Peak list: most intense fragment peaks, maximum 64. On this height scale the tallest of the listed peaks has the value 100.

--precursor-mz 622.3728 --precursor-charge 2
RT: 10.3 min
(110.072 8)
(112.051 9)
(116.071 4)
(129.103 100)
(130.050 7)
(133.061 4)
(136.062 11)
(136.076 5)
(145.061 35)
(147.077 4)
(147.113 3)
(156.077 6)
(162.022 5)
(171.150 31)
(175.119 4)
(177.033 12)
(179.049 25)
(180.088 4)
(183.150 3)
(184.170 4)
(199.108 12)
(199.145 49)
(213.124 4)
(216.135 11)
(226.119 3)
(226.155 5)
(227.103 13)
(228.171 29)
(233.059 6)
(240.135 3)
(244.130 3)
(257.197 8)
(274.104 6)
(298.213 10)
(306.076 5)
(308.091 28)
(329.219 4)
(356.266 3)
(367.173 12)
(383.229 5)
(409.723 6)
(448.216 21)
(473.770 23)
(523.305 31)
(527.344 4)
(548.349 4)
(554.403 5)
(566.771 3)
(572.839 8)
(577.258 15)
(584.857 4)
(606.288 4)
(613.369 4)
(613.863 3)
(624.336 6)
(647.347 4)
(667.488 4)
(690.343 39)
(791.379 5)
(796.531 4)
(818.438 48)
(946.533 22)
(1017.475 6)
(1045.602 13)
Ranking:
1. VVVKKIETRDG (confidence 0.99)
Modifications: none; Molecular formula: C54H98N16O17; Theoretical neutral mass: 1242.7296 Da; Share of listed intensity explained: 49%; Bonds covered: 9 of 10; Protein: Keratin, type II cytoskeletal 8 (Krt8, P11679); Residues: 468-478; Organism: Mus musculus; Order not shown by the fragments: T8-R9
What each peak is:
(110.072 8) ?
(112.051 9) ?
(116.071 4) ?
(129.103 100) ?
(130.050 7) ?
(133.061 4) ?
(136.062 11) ?
(136.076 5) ?
(145.061 35) ?
(147.077 4) ?
(147.113 3) ?
(156.077 6) ?
(162.022 5) ?
(171.150 31) a2
(175.119 4) ?
(177.033 12) ?
(179.049 25) ?
(180.088 4) ?
(183.150 3) ?
(184.170 4) ?
(199.108 12) ?
(199.145 49) b2
(213.124 4) ?
(216.135 11) ?
(226.119 3) ?
(226.155 5) ?
(227.103 13) ?
(228.171 29) int VK
(233.059 6) ?
(240.135 3) ?
(244.130 3) ?
(257.197 8) int KK
(274.104 6) ?
(298.213 10) b3
(306.076 5) ?
(308.091 28) ?
(329.219 4) ?
(356.266 3) int VKK
(367.173 12) ?
(383.229 5) ?
(409.723 6) y7++
(448.216 21) y4
(473.770 23) y8++
(523.305 31) y9++
(527.344 4) b9++
(548.349 4) ?
(554.403 5) b5
(566.771 3) ?
(572.839 8) y10++
(577.258 15) y5
(584.857 4) b10++
(606.288 4) ?
(613.369 4) precursor-H2O++
(613.863 3) precursor-NH3++
(624.336 6) ?
(647.347 4) ?
(667.488 4) b6
(690.343 39) y6
(791.379 5) ?
(796.531 4) b7
(818.438 48) y7
(946.533 22) y8
(1017.475 6) ?
(1045.602 13) y9

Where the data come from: Organism: Mus musculus. These are peptides measured without any protease digest. Frag. method: HCD.